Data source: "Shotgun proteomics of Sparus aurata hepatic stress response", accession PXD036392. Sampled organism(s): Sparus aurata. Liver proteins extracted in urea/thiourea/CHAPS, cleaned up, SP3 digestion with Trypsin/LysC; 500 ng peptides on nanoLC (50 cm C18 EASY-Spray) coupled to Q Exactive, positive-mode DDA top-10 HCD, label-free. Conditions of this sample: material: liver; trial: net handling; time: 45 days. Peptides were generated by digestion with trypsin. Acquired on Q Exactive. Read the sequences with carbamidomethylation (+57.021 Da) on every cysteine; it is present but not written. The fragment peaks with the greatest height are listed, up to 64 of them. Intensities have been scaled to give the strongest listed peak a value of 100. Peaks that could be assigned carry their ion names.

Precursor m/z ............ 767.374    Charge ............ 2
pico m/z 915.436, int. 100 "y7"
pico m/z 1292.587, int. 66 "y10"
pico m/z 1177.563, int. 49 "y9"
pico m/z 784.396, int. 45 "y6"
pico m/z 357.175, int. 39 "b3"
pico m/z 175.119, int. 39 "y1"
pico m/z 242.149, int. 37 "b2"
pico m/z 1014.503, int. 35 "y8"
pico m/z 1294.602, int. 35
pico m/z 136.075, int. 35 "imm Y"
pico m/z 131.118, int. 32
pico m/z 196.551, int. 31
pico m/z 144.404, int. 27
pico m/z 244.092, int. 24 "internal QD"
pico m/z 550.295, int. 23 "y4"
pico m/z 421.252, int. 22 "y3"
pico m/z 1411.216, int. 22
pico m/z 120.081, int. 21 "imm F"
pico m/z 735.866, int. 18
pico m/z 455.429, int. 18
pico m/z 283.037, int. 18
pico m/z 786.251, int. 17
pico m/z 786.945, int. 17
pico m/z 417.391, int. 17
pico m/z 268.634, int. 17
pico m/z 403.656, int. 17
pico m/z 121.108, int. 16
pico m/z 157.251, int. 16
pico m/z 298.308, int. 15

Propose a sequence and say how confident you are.
#1 IQDYVMSFEFVR: high

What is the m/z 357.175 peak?
At m/z 357.175: b3, corresponding to the first 3 residues (IQD), charge 1+.